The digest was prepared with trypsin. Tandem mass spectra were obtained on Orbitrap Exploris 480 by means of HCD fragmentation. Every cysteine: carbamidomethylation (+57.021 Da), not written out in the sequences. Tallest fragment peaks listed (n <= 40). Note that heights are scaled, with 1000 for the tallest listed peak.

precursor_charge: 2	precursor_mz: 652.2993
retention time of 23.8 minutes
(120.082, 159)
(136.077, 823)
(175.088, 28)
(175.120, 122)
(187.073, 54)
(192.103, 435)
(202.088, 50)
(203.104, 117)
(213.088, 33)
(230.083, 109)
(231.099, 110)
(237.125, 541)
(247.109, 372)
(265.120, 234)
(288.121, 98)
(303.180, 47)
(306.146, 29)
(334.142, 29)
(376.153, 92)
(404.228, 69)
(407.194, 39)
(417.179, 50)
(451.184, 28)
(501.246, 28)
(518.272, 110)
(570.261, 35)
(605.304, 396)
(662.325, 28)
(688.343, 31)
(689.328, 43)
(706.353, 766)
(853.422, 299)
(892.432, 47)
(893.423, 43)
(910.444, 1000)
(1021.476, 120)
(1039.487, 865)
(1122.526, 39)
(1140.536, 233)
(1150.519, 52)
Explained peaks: y(1) (175.120), y(2) (303.180), y(3) (404.228), y(4) (518.272), y(5) (605.304), y(6) (706.353), y(7) (853.422), y(8) (910.444), y(9) (1039.487), y(10) (1140.536), b(2) (265.120), b(4) (451.184), y(4)-NH3 (501.246), y(6)-H2O (688.343), y(6)-NH3 (689.328), y(8)-H2O (892.432), y(8)-NH3 (893.423), y(9)-H2O (1021.476), y(10)-H2O (1122.526), b(2)-H2O (247.109), b(3)-H2O (376.153), a(2) (237.125), internal EG (187.073), internal TE-CO (203.104), internal TE-H2O (213.088), internal TE (231.099), internal TEG (288.121), internal GFT (306.146), internal EGF (334.142), F immonium (120.082), Y immonium (136.077)
Hits:
#1 YTEGFTSNTQR - 99%
Modifications: none; Precursor error: +0.0 ppm; Matched intensity: 89%; Bond coverage: 10 of 10; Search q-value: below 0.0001; Observed mass: 1302.584 Da